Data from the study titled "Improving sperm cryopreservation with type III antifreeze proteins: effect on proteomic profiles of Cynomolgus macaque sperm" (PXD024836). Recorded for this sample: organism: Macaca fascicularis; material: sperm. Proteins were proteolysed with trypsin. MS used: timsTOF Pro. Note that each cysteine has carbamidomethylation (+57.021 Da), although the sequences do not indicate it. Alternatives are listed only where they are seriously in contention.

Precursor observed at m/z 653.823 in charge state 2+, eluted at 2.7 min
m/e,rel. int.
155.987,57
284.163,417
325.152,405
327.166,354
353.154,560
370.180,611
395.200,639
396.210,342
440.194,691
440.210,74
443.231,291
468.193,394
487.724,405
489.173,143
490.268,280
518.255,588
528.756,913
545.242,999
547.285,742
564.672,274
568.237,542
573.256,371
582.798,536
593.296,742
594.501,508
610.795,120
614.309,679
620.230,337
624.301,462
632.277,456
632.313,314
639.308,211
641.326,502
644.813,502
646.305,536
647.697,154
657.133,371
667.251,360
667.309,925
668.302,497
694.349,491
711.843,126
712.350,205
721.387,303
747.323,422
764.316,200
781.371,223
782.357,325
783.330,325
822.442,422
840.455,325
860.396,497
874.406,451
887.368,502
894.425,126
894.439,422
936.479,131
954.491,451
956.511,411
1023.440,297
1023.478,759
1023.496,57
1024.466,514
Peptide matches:
- SGAHNTVNIEHK, probability 0.99
Calculated monoisotopic mass: 1305.6426 Da; Matched intensity: 25%; Precursor neutral mass: 1305.631 Da; Residues the ladder does not order: S1-H4, N8-I9, H11-K12
Assigned peaks:
325.152,b7-H2O²⁺
353.154,b4
395.200,y3-H2O
568.237,b6
644.813,p-H2O²⁺
667.309,b7
721.387,y6-H2O
764.316,b8-NH3
822.442,y7-H2O
840.455,y7
894.439,b9
936.479,y8-H2O
954.491,y8
1023.478,b10